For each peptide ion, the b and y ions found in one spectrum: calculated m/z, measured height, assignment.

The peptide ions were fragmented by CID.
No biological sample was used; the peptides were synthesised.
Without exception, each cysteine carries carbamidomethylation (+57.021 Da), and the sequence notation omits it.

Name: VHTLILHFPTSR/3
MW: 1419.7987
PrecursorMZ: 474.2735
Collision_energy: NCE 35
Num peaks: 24
175.119 3 y1
230.629 4 y4++
237.135 25 b2
304.164 6 y5++
338.182 3 b3
363.199 2 y3
372.693 11 y6++
407.750 21 b7++
429.235 6 y7++
451.266 2 b4
460.251 69 y4
481.285 3 b8++
485.777 5 y8++
529.811 2 b9++
542.319 9 y9++
564.350 3 b5
580.335 4 b10++
592.843 100 y10++
607.320 24 y5
661.372 5 y11++
677.434 7 b6
744.379 5 y6
814.493 3 b7
857.463 2 y7

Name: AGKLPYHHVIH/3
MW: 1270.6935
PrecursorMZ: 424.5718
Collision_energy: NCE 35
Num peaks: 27
129.066 24 b2
156.077 39 y1
185.626 17 b4++
234.152 2 b5++
253.148 39 y4++
257.161 17 b3
269.161 21 y2
315.684 8 b6++
321.677 24 y5++
368.229 26 y3
370.245 94 b4
384.214 61 b7++
403.209 24 y6++
451.735 80 y7++
452.743 53 b8++
467.298 15 b5
502.277 58 b9++
505.288 74 y4
508.277 100 y8++
558.819 85 b10++
572.325 41 y9++
600.835 23 y10++
630.361 18 b6
642.347 15 y5
767.420 14 b7
805.410 2 y6
902.463 5 y7

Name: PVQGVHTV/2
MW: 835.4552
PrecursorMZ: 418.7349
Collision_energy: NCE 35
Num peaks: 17
197.128 51 b2
219.134 16 y2
228.134 2 y4++
309.672 14 b6++
320.674 7 y6++
325.187 42 b3
356.193 26 y3
360.195 63 b7++
370.208 74 y7++
382.208 12 b4
455.261 7 y4
481.277 16 b5
512.283 49 y5
618.336 26 b6
640.341 100 y6
719.383 5 b7
739.410 12 y7

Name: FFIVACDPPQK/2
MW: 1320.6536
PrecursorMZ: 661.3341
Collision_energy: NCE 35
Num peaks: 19
295.144 36 b2
372.224 3 y3
408.228 41 b3
457.724 1 y8++
469.277 100 y4
507.297 24 b4
514.266 26 y9++
578.334 31 b5
584.304 15 y5
587.800 2 y10++
738.364 15 b6
744.334 56 y6
815.372 86 y7
853.391 76 b7
914.440 71 y8
950.444 2 b8
1027.524 34 y9
1047.497 1 b9
1175.555 27 b10

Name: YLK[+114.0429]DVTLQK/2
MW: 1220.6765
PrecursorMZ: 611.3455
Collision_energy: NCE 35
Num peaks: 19
275.171 13 y2
277.155 16 b2
367.198 2 b5++
388.255 22 y3
473.272 100 y7++
474.263 21 b7++
489.303 52 y4
519.293 77 b3
529.814 47 y8++
538.293 3 b8++
588.372 35 y5
634.320 15 b4
703.398 98 y6
733.388 30 b5
834.436 17 b6
945.536 99 y7
947.520 28 b7
1058.620 6 y8
1075.578 27 b8

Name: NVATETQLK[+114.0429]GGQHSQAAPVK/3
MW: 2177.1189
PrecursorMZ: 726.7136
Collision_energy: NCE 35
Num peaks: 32
214.119 17 b2
285.156 19 b3
343.234 19 y3
386.203 7 b4
414.271 7 y4
419.233 7 y8++
485.308 5 y5
511.773 10 y10++
515.246 2 b5
540.283 55 y11++
613.367 5 y6
616.294 5 b6
661.352 55 y12++
700.399 17 y7
717.894 36 y13++
744.352 5 b7
781.924 14 y14++
783.387 2 b14++
832.447 76 y15++
837.458 10 y8
857.436 7 b8
882.935 2 b16++
896.969 55 y16++
918.453 19 b17++
947.492 100 y17++
965.516 7 y9
1016.514 12 b19++
1022.538 2 y10
1032.545 2 y19++
1079.559 10 y11
1099.574 12 b9
1321.697 2 y12

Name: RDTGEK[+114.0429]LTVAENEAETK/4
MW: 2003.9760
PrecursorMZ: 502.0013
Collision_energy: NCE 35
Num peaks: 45
187.095 2 b3++
215.606 2 b4++
248.160 7 y2
272.135 3 b2
280.127 3 b5++
289.145 1 y5++
339.177 3 b8+++
346.167 14 y6++
372.200 3 b9+++
373.183 5 b3
377.203 9 y3
395.879 20 b10+++
401.196 18 b6++
410.688 7 y7++
430.204 10 b4
438.893 18 b11+++
446.206 21 y8++
448.240 35 y4
457.738 29 b7++
476.907 15 b12+++
482.919 100 y12+++
495.741 2 y9++
508.262 15 b8++
519.922 44 b13+++
525.934 2 y13+++
543.601 11 b14+++
544.941 6 y14+++
546.264 7 y10++
557.796 78 b9++
559.247 24 b5
577.283 13 y5
578.623 6 y15+++
586.615 7 b15+++
593.315 46 b10++
602.806 19 y11++
616.966 3 y16+++
620.297 6 b16+++
657.836 16 b11++
691.326 19 y6
714.857 12 b12++
723.875 2 y12++
779.379 6 b13++
814.897 1 b14++
820.368 6 y7
891.405 2 y8

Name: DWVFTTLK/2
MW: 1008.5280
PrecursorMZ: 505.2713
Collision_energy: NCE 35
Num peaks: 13
260.197 1 y2
302.114 61 b2
354.718 3 y6++
361.245 4 y3
401.182 34 b3
447.758 2 y7++
462.292 9 y4
548.250 5 b4
609.361 71 y5
649.298 1 b5
708.429 100 y6
750.346 1 b6
863.430 2 b7

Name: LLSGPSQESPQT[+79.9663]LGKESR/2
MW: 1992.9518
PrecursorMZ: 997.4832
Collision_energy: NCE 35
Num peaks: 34
371.229 1 b4
391.194 14 y3
468.282 3 b5
519.289 14 y4
555.314 3 b6
576.310 100 y5
591.779 1 y10++
656.301 3 y11++
683.372 11 b7
689.394 58 y6
720.330 2 y12++
763.846 17 y13++
802.390 4 b15++
812.415 33 b8
840.883 43 y15++
866.911 10 b16++
870.408 12 y7
884.399 63 y16++
899.447 26 b9
910.427 1 b17++
940.941 69 y17++
1095.519 37 y9
1124.558 7 b11
1182.551 29 y10
1305.572 1 b12
1311.594 2 y11
1418.656 11 b13
1439.653 1 y12
1475.678 4 b14
1526.685 2 y13
1603.773 6 b15
1623.737 1 y14
1680.759 1 y15
1732.815 2 b16

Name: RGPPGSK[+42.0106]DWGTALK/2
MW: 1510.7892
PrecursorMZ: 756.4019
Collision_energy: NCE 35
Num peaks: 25
260.197 4 y2
331.234 4 y3
432.282 3 y4
465.257 1 b5
489.303 6 y5
512.254 5 b9++
540.765 4 b10++
552.289 2 b6
591.289 9 b11++
626.807 9 b12++
649.841 2 y12++
675.382 70 y6
683.349 5 b13++
722.394 6 b7
790.409 3 y7
837.421 100 b8
1023.501 12 b9
1080.522 7 b10
1104.568 1 y10
1181.570 9 b11
1201.621 1 y11
1252.607 25 b12
1298.674 3 y12
1355.695 3 y13
1365.691 26 b13

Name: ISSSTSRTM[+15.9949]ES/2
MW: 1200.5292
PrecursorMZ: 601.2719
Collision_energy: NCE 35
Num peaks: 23
201.123 4 b2
235.092 5 y2
288.155 1 b3
375.187 3 b4
410.712 3 b8++
457.698 3 y8++
476.235 5 b5
483.176 100 y4
484.229 8 b9++
501.214 36 y9++
544.730 28 y10++
548.751 70 b10++
563.267 4 b6
639.277 14 y5
719.368 15 b7
726.309 44 y6
820.416 5 b8
827.356 27 y7
914.388 27 y8
967.451 24 b9
1001.420 56 y9
1088.452 22 y10
1096.494 2 b10

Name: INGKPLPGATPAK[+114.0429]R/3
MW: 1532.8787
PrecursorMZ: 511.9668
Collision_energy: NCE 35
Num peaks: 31
175.119 2 y1
228.134 7 b2
244.651 1 y3++
285.156 2 b3
293.177 56 y4++
312.197 1 b6++
343.701 19 y5++
360.724 5 b7++
379.219 2 y6++
389.235 2 b8++
413.251 2 b4
417.257 5 y2
424.753 17 b9++
456.257 12 y8++
475.277 64 b10++
488.294 13 y3
523.803 2 b11++
559.322 1 b12++
561.325 5 y10++
585.347 100 y4
623.388 13 b6
625.372 3 y11++
653.883 34 y12++
680.391 6 b13++
686.394 13 y5
710.905 26 y13++
720.440 1 b7
777.462 2 b8
814.453 3 y7
848.499 10 b9
949.547 11 b10

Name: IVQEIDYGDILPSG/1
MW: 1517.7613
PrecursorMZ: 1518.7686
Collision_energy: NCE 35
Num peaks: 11
583.345 1 b5
698.372 2 b6
861.435 6 b7
918.457 2 b8
936.431 2 y9
1033.484 13 b9
1146.568 65 b10
1259.652 100 b11
1306.616 1 y12
1356.705 2 b12
1443.737 4 b13